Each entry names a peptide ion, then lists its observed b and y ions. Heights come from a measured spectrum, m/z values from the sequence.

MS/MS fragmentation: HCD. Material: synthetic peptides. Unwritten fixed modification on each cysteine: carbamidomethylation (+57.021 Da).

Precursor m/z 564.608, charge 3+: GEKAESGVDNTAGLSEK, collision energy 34
147.1128 19 y(1)
187.0713 9 b(2)
276.1554 12 y(2)
315.1663 7 b(3)
330.1534 3 b(7)^2
353.1925 2 y(7)^2
363.1874 53 y(3)
379.6876 1 b(8)^2
386.2034 15 b(4)
437.2010 3 b(9)^2
476.2715 14 y(4)
494.2225 1 b(10)^2
515.2460 18 b(5)
533.2930 100 y(5)
544.7463 7 b(11)^2
602.2780 10 b(6)
604.3301 98 y(6)
659.2995 63 b(7)
705.3777 34 y(7)
758.3679 20 b(8)
819.4207 20 y(8)
873.3948 19 b(9)
934.4476 25 y(9)
987.4378 9 b(10)
1159.5226 1 b(12)

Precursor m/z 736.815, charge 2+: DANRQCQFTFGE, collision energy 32
148.0604 49 y(1)
187.0713 38 b(2)
205.0819 100 y(2)
352.1503 74 y(3)
373.1559 18 b(6)^2
437.1852 30 b(7)^2
453.1980 17 y(4)
457.2154 31 b(4)
510.7194 16 b(8)^2
561.2433 29 b(9)^2
585.2739 31 b(5)
745.3046 44 b(6)
873.3632 83 b(7)
1020.4316 56 b(8)
1121.4792 72 b(9)
1268.5477 12 b(10)

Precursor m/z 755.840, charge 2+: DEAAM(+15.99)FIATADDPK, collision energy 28
147.1128 3 y(1)
244.1656 90 y(2)
245.0768 69 b(2)
316.1139 74 b(3)
359.1925 7 y(3)
387.1510 39 b(4)
474.2195 8 y(4)
534.1865 23 b(5)
545.2566 19 y(5)
562.7682 12 y(10)^2
598.2868 6 y(11)^2
633.8054 5 y(12)^2
646.3043 36 y(6)
681.2549 19 b(6)
717.3414 100 y(7)
794.3389 8 b(7)
830.4254 56 y(8)
865.3760 4 b(8)
966.4237 1 b(9)
977.4938 69 y(9)
1124.5293 32 y(10)
1195.5664 16 y(11)
1266.6035 7 y(12)

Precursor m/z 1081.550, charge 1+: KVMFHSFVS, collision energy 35
205.1183 5 y(2)
228.1707 5 b(2)
359.2112 9 b(3)
506.2795 22 b(4)
576.2776 61 y(5)
643.3384 100 b(5)
723.3461 10 y(6)
730.3705 38 b(6)
854.3865 8 y(7)
877.4389 52 b(7)
976.5073 50 b(8)